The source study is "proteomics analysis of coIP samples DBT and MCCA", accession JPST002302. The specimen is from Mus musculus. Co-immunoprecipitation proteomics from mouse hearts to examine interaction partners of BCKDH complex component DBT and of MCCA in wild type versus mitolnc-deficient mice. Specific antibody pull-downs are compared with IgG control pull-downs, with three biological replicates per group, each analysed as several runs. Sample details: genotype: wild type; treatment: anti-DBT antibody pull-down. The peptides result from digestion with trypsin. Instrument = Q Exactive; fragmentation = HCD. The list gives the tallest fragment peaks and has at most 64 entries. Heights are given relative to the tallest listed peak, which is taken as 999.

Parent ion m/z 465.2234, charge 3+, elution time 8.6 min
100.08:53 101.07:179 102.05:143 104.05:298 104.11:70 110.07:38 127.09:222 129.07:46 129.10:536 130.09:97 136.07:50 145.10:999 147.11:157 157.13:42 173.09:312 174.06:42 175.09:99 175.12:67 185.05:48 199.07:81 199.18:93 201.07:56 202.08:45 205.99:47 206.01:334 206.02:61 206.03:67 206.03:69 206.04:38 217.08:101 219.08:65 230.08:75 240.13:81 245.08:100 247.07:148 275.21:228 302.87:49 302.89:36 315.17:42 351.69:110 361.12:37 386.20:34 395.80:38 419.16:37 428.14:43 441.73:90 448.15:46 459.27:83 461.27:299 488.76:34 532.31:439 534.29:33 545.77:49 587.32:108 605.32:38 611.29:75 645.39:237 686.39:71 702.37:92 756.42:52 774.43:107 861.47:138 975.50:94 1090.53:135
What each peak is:
ion	m/z
a_2	145.10
y_1-H2O	129.10
y_5	532.31
b_2	173.09
y_4	461.27
imm. M	104.05
y_6	645.39
y_2	275.21
internal AG-CO	101.07
y_1	147.11
internal MD	247.07
imm. E	102.05
y_8	861.47
y_10	1090.53
y_7	774.43
internal SE	217.08
y_1-NH3	130.09
y_9	975.50
internal SE-H2O	199.07
y_11^2	611.29
internal DN	230.08
internal MD-CO	219.08
y_7-H2O	756.42
y_10^2	545.77
internal MDNS	448.15
internal AG	129.07
internal NS	202.08
internal GEK	315.17
internal MDN	361.12
b_4	419.16
internal AGEK	386.20
Call: TAMDNSEIAGEKK
Conf.: near certain
Next best: none
Modifications: none; Elemental formula: C56H96N16O23S; Mass error: -5.1 ppm; Cleavages seen: 10 of 12; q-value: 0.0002; Source protein: MICOS complex subunit Mic60 (Immt, Q8CAQ8); Location: 257-269; Order not shown by the fragments: T1-A2, G10-E11